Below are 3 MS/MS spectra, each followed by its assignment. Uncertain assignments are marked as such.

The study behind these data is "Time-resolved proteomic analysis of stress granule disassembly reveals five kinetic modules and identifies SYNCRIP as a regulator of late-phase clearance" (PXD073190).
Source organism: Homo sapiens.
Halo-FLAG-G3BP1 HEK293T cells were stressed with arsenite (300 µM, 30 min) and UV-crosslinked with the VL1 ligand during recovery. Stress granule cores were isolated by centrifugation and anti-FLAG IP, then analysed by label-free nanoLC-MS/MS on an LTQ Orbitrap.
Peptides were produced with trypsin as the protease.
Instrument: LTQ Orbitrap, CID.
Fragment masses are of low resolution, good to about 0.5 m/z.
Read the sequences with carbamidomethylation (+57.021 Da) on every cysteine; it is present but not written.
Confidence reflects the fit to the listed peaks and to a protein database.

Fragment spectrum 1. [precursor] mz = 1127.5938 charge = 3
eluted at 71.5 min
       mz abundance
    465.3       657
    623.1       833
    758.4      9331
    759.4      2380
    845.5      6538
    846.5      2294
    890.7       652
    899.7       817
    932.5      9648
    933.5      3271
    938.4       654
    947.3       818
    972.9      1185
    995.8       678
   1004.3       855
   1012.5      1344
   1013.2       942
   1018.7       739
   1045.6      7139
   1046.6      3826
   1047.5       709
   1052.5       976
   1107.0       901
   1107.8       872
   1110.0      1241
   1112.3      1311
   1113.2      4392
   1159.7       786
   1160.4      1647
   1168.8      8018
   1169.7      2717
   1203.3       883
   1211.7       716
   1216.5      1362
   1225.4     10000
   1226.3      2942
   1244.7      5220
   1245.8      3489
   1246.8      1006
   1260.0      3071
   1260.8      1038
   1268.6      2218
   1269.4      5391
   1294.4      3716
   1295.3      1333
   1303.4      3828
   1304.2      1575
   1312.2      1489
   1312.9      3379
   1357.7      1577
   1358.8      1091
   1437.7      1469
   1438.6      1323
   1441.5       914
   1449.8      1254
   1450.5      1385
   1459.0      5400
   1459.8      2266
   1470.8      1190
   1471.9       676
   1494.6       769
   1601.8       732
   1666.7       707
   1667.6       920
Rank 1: MFPTIRVSFSGVDPEAKYIVLMDIVPVDNK [weak]
Labelled peaks: 845.5 -> b7; 846.5 -> b7 iso1; 899.7 -> y8; 932.5 -> b8; 933.5 -> b8 iso1; 972.9 -> y17^2+; 1012.5 -> y9-H2O; 1225.4 -> y22^2+; 1268.6 -> y23^2+; 1437.7 -> b13; 1438.6 -> b13 iso1

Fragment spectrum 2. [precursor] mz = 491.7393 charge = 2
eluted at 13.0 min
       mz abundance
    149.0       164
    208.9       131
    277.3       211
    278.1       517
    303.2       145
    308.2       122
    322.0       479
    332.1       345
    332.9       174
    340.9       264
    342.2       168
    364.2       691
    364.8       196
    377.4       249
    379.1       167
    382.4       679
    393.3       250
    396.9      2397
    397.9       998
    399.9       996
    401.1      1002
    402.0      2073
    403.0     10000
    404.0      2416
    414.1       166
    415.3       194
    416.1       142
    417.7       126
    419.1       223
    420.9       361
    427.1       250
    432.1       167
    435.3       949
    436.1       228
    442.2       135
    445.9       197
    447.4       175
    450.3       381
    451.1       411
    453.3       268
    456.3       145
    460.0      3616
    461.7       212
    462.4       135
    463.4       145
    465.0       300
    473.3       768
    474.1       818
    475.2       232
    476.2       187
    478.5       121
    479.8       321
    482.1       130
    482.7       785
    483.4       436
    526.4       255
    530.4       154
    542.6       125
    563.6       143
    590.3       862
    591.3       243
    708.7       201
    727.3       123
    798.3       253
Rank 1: IAAHHMM(+15.99)R [moderate]; IAAHHM(+15.99)MR [very weak]
The fragments leave the site open.
Labelled peaks (first sequence): 364.2 -> y5^2+; 393.3 -> b4; 399.9 -> y6^2+; 435.3 -> y7^2+ or y3-H2O; 453.3 -> y3; 482.7 -> precursor-H2O^2+; 590.3 -> y4; 591.3 -> y4 iso1; 798.3 -> y6

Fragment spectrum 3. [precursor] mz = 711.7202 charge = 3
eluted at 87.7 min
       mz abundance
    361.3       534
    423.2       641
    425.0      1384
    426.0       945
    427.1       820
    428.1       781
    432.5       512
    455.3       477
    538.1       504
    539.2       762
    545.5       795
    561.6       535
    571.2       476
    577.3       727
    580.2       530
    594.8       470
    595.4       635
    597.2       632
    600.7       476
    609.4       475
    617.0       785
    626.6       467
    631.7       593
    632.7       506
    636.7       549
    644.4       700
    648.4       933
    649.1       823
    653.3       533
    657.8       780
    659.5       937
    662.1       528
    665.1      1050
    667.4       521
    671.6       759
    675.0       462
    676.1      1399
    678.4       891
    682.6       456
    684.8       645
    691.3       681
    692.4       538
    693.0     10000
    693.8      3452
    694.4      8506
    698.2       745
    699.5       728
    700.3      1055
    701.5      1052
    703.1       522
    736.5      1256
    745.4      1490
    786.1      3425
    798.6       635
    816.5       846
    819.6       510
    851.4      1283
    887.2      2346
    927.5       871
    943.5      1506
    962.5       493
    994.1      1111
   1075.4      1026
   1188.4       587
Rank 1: GPDTYNSQVLIEATVIALTK [strong]
Formula: C95H157N23O32
Backbone bonds with an ion: 13 of 19
Labelled peaks: 361.3 -> y3; 545.5 -> y5; 594.8 -> b11^2+; 644.4 -> y6; 648.4 -> b6; 659.5 -> b12^2+; 694.4 -> b13^2+; 700.3 -> y13^2+; 736.5 -> b14-H2O^2+; 745.4 -> y7 or b14^2+; 786.1 -> b15-H2O^2+; 798.6 -> y8-H2O; 816.5 -> y8; 851.4 -> b16^2+; 887.2 -> b17^2+; 927.5 -> y9-H2O; 943.5 -> b18^2+; 962.5 -> b9; 994.1 -> b19^2+; 1075.4 -> b10